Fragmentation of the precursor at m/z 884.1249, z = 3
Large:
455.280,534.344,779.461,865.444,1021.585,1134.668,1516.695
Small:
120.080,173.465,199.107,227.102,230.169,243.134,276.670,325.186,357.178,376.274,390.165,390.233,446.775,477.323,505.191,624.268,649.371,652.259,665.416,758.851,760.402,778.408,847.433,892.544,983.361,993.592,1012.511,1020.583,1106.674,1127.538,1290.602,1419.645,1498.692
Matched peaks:
ion	m/z
b(8)	1021.585
b(6)	779.461
b(9)	1134.668
y(11)	1516.695
b(3)	455.280
y(3)	534.344
y(6)	865.444
int PE	227.102
y(4)	649.371
int PEYD	505.191
b(5)	665.416
y(7)	1012.511
y(1)	376.274
y(8)	1127.538
b(7)	892.544
y(5)	778.408
a(8)	993.592
a(9)	1106.674
y(11)^2	758.851
y(4)^2	325.186
y(9)	1290.602
int PE-28	199.107
int PEY	390.165
intact tag	230.169
int LE	243.134
int PEYDF	652.259
immonium F	120.080
y(11)-18	1498.692
y(2)	477.323
int NLE	357.178
y(5)-18	760.402
y(6)-18	847.433
y(10)	1419.645
Peptide: (+229.16)-GPAPLNLEIPEYDFSEDGTK(+229.16) (firm, 99%)
Modified residues: a TMT 6/10/11-plex tag on the N-terminus and a TMT 6/10/11-plex tag on K20
Molecular formula: C114[13C]8H186N24[15N]2O39
Calculated monoisotopic mass: 2649.3580 Da
Precursor mass error: -1.9 ppm
Intensity explained: 89%
Bonds covered: 16 of 19
Organism: Chaetomium thermophilum
Measured neutral mass: 2649.353 Da
Order taken from the database: G1-A3, P4-L5

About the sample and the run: Origin (species): Thermochaetoides thermophila. Sample conditions: strain: CGMCC 3.17990; material: mycelium; medium: CCM medium; time: 3 days growth; temperature: 30, 50 and 55 °C mixed in one TMT set; fraction: 10. Proteins were subjected to digestion with trypsin. Measured on Q Exactive Plus (HCD).